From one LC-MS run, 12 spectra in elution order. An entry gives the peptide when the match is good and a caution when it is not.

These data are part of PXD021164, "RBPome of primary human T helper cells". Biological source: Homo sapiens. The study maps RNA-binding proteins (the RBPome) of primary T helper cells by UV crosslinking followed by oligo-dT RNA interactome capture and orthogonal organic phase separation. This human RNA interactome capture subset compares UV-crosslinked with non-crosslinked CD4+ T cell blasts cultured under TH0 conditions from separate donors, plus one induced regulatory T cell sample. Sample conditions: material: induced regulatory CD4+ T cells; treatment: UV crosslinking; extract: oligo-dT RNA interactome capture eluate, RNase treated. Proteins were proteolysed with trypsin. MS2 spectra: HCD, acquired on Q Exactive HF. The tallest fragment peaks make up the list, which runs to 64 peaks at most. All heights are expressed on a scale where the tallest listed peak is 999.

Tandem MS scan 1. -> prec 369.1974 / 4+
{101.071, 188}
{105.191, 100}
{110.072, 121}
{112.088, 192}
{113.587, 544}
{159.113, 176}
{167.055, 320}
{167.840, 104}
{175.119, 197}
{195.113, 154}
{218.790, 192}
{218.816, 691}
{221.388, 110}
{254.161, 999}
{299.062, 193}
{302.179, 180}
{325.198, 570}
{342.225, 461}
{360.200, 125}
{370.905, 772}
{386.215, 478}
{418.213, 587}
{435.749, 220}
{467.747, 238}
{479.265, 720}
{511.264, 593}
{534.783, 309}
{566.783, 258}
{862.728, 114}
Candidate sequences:
1. RPAQSVNR(+28.03)GGM(+15.99)TR (0.80)
Precursor neutral mass: 1472.760 Da
Interpreted peaks: immonium Q 101.07, immonium R-NH3 112.09, y1 175.12, b2 254.16, b3 325.20, y7-CH4SO 2+ 386.22, y7 2+ 418.21, y8-CH4SO 2+ 435.75, y8 2+ 467.75, y9-CH4SO 2+ 479.27, y9 2+ 511.26, y10-NH3 2+ 566.78

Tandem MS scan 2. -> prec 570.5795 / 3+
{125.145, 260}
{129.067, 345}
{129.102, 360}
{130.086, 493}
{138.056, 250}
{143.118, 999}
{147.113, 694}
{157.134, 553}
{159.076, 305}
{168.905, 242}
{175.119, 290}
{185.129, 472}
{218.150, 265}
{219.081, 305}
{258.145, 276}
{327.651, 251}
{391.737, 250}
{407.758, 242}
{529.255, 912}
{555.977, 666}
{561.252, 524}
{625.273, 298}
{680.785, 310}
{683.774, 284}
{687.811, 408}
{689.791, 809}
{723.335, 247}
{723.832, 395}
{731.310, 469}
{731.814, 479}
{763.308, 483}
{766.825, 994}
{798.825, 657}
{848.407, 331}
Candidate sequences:
1. IAM(+15.99)END(+57.02)DGRTEEEK (0.15)
2. IAM(+15.99)ENDD(+57.02)GRTEEEK (0.15)
The doubt is over which residue is modified.
Precursor neutral mass: 1708.717 Da
Interpreted peaks (top candidate): y1-H2O 129.10, y1-NH3 130.09, y1 147.11, a2 157.13, b2 185.13, y2-H2O 258.15, y10 2+ 625.27, y11-H2O 2+ 680.79, y11 2+ 689.79, y12-CH4SO 2+ 731.31, y12-CH4SO 2+ 13C 731.81, y12 2+ 763.31, y13-CH4SO 2+ 766.83, y13 2+ 798.83, y7 848.41

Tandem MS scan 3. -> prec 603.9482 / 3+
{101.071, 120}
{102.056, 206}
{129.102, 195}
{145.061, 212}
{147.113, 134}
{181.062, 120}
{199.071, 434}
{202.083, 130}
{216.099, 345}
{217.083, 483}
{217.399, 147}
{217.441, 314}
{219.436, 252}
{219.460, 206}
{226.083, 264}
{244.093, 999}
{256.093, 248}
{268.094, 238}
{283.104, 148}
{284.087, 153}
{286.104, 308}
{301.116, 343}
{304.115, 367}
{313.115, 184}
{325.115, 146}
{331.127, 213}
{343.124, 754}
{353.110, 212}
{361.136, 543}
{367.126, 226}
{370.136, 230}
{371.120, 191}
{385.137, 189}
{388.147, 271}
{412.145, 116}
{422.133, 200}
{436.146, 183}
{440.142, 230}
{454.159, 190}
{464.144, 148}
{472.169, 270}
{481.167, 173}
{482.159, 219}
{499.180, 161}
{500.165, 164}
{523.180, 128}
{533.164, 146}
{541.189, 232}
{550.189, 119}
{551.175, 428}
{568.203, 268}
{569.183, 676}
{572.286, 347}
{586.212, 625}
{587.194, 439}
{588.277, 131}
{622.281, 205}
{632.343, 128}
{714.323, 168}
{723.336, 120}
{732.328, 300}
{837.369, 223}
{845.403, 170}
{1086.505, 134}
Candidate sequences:
1. GRTTD(+57.02)GSLQNTSSEGSR (0.15)
2. (+57.02)-GRTTDGSLQNTSSEGSR (0.10)
The doubt is over which residue is modified.
Precursor neutral mass: 1808.823 Da
Interpreted peaks (top candidate): immonium Q 101.07, immonium E 102.06, y4-NH3 2+ 216.10, b5 588.28, y6 622.28, b7-H2O 714.32, y7 723.34, b7 732.33, y8 837.37, b8 845.40

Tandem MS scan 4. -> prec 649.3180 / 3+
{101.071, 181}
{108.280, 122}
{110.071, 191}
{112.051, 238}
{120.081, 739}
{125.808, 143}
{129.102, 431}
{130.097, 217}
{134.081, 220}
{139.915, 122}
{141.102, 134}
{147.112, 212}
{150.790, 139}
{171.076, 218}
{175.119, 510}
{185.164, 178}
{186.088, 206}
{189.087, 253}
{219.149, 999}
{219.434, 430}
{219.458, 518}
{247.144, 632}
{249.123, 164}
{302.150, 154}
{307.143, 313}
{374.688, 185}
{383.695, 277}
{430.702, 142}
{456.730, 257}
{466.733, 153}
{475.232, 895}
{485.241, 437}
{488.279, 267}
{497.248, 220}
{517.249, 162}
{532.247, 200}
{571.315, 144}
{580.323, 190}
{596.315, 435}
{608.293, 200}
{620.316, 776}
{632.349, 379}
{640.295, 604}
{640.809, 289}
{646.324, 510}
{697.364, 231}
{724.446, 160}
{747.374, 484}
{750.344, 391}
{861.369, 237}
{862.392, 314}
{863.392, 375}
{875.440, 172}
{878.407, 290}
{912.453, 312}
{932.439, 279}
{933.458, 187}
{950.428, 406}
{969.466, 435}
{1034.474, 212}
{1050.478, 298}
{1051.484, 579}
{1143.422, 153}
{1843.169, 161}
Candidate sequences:
1. RGPE(+57.02)VTSQGVQTSSPAC(+57.02)K (0.35)
2. (+57.02)-RGPEVTSQGVQTSSPAC(+57.02)K (0.25)
The doubt is over which residue is modified.
Precursor neutral mass: 1944.932 Da
Interpreted peaks (top candidate): immonium Q 101.07, y1-H2O 129.10, y1 147.11, b4 2+ 249.12, y2 307.14, b7-H2O 2+ 383.70, y8-H2O 2+ 430.70, b8 2+ 456.73, y4 475.23, b9 2+ 485.24, b4 497.25, b5 596.32, b12-NH3 2+ 640.81, b6 697.36, y7 750.34, y8-NH3 861.37, y8 878.41, b8 912.45, b9 969.47

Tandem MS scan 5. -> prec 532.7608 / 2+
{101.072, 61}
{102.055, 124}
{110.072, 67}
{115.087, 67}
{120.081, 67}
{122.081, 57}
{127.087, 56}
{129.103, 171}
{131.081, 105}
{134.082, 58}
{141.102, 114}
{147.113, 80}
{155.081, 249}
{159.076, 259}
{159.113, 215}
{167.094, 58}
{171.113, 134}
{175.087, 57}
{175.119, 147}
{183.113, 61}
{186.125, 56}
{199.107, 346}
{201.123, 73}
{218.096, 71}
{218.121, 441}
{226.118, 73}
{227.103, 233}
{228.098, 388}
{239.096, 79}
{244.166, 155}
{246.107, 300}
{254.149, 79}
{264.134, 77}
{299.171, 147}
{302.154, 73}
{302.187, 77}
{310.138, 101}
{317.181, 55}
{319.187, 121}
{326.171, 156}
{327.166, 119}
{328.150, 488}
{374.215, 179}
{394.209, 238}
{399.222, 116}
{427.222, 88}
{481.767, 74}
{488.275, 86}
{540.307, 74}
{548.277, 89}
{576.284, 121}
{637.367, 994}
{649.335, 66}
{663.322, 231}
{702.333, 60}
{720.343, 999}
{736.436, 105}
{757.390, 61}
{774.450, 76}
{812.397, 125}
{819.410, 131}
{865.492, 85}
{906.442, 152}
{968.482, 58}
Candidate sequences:
1. TGSVGSW(+15.99)GAAR (0.90)
Backbone bonds with an ion: 7 of 10 | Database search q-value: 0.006 | Precursor neutral mass: 1063.507 Da
Interpreted peaks: a2 131.08, b2 159.08, y1 175.12, b3-H2O 228.10, b3 246.11, b4-H2O 327.17, y4 374.22, y5 576.28, y6 663.32, y7-H2O 702.33, y7 720.34, y8 819.41, y9 906.44

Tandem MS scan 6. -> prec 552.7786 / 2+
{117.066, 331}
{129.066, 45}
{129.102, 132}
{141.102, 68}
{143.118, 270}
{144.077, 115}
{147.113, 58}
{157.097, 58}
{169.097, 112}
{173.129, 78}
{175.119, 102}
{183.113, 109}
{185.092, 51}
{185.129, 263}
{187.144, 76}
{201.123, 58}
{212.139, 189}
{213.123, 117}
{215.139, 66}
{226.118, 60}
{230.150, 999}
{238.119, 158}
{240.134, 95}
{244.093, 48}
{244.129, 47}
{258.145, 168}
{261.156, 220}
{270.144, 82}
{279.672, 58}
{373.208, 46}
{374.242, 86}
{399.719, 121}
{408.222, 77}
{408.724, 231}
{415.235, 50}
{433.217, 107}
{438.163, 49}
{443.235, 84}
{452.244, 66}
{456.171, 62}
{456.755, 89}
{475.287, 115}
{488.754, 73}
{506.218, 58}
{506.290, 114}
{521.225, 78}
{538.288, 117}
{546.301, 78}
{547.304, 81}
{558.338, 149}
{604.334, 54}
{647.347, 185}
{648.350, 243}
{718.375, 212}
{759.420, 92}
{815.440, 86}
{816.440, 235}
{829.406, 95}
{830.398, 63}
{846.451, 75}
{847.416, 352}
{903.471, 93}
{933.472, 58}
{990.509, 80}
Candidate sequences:
1. (+57.02)-SLENETLNK (0.50)
Precursor neutral mass: 1103.543 Da
Interpreted peaks: a1 117.07, y1-H2O 129.10, y1 147.11, a2 230.15, b2-H2O 240.13, y2-NH3 244.13, b2 258.15, y2 261.16, y3 374.24, y4 475.29, y5 604.33, y6 718.38, y7-H2O 829.41, y7 847.42

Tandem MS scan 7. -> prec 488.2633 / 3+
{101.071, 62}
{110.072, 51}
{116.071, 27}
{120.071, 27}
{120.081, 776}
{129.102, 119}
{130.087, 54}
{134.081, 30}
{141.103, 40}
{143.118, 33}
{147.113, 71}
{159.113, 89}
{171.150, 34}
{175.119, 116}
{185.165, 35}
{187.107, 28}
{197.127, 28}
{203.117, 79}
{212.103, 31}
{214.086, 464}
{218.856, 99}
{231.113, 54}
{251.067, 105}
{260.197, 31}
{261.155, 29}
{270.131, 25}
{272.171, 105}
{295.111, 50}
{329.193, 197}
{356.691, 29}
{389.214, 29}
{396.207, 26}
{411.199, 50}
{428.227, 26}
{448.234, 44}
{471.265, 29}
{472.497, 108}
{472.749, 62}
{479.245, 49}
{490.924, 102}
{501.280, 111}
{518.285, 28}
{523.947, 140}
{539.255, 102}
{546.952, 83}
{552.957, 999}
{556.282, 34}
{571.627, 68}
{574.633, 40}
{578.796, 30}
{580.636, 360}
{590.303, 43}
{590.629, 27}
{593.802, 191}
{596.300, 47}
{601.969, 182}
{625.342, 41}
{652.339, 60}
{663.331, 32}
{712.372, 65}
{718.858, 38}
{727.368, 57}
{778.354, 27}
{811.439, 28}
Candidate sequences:
1. QT(-18.01)AQQIVSHVQNK (0.35)
Precursor neutral mass: 1461.768 Da
Interpreted peaks: a1 101.07, immonium H 110.07, y1-H2O 129.10, y1-NH3 130.09, y1 147.11, b2 212.10, y2 261.16, y6 2+ 356.69, y3 389.21, b4 411.20, b9-H2O 2+ 479.25, y9-NH3 2+ 518.29, b5 539.26, y5 625.34, b6 652.34, y6 712.37, y7 811.44

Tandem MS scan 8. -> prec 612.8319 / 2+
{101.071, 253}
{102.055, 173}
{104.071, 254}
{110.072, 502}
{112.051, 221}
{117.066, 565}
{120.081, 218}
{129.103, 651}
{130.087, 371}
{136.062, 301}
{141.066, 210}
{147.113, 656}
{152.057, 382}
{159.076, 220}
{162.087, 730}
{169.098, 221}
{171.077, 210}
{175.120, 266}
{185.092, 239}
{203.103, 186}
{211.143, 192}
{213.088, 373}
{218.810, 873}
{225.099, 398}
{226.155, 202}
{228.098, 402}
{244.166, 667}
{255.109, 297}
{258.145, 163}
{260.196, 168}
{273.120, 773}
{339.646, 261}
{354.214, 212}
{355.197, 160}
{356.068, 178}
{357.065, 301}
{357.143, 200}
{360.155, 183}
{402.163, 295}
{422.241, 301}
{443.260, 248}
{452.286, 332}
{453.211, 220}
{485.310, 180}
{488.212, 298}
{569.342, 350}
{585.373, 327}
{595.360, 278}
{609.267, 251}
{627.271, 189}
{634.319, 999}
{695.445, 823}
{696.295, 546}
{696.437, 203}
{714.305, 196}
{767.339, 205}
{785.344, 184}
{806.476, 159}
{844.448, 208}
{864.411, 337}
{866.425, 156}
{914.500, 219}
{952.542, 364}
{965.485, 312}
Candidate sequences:
1. (+57.02)-SQEQPLLQPK (0.75)
Precursor neutral mass: 1223.649 Da
Interpreted peaks: immonium Q 101.07, immonium E 102.06, a1 117.07, y1-H2O 129.10, y1-NH3 130.09, y1 147.11, y2-H2O 226.16, y2 244.17, b2-H2O 255.11, b2 273.12, y3-H2O 354.21, y3-NH3 355.20, b3 402.16, internal QPLL 452.29, y4 485.31, b5-H2O 609.27, b5 627.27, y6 695.45, y7-NH3 806.48, y8 952.54

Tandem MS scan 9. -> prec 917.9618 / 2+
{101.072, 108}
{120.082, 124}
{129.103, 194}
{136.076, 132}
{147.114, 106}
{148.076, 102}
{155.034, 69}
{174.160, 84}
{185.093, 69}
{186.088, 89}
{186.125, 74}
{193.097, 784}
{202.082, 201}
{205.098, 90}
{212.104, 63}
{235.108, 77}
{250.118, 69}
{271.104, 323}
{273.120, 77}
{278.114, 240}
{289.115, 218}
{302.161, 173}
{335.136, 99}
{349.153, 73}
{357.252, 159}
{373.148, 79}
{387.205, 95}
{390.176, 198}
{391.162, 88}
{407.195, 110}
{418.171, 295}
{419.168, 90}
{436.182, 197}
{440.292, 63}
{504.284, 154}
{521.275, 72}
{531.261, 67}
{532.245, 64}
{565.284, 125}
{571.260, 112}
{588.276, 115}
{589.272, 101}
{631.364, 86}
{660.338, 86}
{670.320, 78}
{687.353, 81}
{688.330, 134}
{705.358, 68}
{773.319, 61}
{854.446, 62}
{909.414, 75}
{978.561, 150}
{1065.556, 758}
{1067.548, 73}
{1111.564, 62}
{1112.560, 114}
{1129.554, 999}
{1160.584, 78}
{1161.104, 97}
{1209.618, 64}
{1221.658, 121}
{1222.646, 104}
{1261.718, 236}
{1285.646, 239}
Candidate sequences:
1. SNSFIGVPNGEVEM(+15.99)PLK selected as M+1 (0.99)
Backbone bonds with an ion: 8 of 16 | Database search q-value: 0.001 | Precursor neutral mass: 1833.909 Da (M+1 peak)
Interpreted peaks: immonium F 120.08, y1-H2O 129.10, y1 147.11, b2 202.08, b3-H2O 271.10, b3 289.12, internal NSF 349.15, y3 357.25, b4-H2O 418.17, b4 436.18, y4 504.28, b5-H2O 531.26, b5-NH3 532.25, y10 2+ 565.28, b6-H2O 588.28, b7-H2O 687.35, b7-NH3 688.33, b7 705.36, y10-CH4SO 1065.56, y10 1129.55, y12 1285.65

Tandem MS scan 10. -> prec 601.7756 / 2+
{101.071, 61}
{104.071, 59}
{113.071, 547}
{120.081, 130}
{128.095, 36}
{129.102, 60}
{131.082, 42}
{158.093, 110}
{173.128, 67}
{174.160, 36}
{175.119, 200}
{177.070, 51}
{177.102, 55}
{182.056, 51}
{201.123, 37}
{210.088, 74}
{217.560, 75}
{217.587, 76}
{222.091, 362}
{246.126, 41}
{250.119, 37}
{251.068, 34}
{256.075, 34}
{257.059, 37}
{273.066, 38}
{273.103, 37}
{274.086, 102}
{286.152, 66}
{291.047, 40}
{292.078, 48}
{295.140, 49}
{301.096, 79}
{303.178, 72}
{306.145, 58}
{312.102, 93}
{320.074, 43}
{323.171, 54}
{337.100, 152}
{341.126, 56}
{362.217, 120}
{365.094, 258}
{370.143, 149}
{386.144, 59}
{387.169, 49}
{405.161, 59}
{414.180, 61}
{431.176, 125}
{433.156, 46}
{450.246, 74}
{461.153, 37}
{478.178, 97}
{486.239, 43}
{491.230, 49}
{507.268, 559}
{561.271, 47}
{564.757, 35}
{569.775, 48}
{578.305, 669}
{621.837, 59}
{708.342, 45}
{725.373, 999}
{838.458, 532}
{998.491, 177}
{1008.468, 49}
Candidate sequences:
1. (+57.02)-M(+15.99)C(+57.02)LFAGFQR (0.90)
Backbone bonds with an ion: 8 of 8 | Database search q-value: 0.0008 | Precursor neutral mass: 1201.537 Da
Interpreted peaks: immonium Q 101.07, immonium F 120.08, y1-NH3 158.09, y1 175.12, a1 177.07, y2-NH3 286.15, b2-CH4SO 301.10, y2 303.18, a2 337.10, b2 365.09, b3-CH4SO 414.18, y3 450.25, b3 478.18, y8-NH3 2+ 491.23, y4 507.27, p-CH4SO 2+ 569.78, y5 578.31, y6-NH3 708.34, y6 725.37, y7 838.46, y8 998.49

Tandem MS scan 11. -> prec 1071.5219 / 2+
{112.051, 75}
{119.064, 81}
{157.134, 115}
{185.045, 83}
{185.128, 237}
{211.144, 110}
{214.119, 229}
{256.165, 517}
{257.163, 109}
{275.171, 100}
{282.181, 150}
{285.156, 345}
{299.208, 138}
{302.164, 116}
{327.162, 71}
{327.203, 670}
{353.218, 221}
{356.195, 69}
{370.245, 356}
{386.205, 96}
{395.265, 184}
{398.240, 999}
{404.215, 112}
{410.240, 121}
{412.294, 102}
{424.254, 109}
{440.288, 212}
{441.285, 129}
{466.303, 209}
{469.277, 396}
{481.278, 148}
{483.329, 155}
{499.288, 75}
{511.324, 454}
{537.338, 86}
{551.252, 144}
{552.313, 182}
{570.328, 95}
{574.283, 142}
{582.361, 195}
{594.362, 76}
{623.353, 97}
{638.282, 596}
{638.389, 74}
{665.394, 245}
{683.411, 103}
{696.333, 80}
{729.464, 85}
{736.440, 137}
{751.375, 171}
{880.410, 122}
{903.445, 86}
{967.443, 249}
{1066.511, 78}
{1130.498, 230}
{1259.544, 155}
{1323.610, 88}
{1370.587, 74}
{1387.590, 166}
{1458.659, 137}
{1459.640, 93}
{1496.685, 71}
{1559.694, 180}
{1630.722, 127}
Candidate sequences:
1. ALAAALATAQEYSEISM(+15.99)EQK selected as M+1 (0.99)
Backbone bonds with an ion: 17 of 19 | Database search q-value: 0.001 | Precursor neutral mass: 2141.029 Da (M+1 peak)
Interpreted peaks: a2 157.13, b2 185.13, internal AAA 214.12, b3 256.17, y2-H2O 257.16, y2 275.17, a4 299.21, b4 327.20, a5 370.25, y3-H2O 386.21, b5 398.24, y3 404.22, a6 483.33, b6 511.32, y4 551.25, y5-CH4SO 574.28, b7 582.36, y5 638.28, b8-H2O 665.39, b8 683.41, b9-H2O 736.44, y6 751.38, y7 880.41, y8-CH4SO 903.45, y8 967.44, y9-CH4SO 1066.51, y9 1130.50, y10 1259.54, y11-CH4SO 1323.61, y11-NH3 1370.59, y11 1387.59, y12 1458.66, y13 1559.69, y14 1630.72

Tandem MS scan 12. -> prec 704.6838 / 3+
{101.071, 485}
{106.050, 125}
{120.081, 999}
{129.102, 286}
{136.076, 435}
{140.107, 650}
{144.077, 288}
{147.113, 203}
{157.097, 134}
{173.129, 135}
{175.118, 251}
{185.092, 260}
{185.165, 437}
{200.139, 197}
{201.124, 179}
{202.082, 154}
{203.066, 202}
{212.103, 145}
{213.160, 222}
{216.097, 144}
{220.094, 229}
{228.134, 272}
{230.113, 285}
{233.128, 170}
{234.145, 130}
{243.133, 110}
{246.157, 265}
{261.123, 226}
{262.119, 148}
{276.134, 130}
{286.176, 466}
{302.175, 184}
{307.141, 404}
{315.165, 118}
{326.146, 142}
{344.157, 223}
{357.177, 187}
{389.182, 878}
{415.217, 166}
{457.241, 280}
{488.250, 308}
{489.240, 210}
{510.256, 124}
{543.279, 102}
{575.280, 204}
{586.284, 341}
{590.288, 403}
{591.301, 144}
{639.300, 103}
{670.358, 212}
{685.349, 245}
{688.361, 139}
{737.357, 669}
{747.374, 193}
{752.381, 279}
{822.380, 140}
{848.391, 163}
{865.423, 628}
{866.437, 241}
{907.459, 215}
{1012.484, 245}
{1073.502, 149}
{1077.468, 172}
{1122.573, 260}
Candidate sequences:
1. (+57.02)-ATNIEVLSNTFQFTNEAR (0.70)
Precursor neutral mass: 2111.030 Da
Interpreted peaks: a1 101.07, immonium F 120.08, y1 175.12, b2-H2O 212.10, b2 230.11, y2 246.16, internal LSN 315.17, b3-H2O 326.15, b3 344.16, internal NIE 357.18, b4 457.24, y4 489.24, b5 586.28, y5 590.29, b6 685.35, y6 737.36, y7-NH3 848.39, y7 865.42, y8 1012.48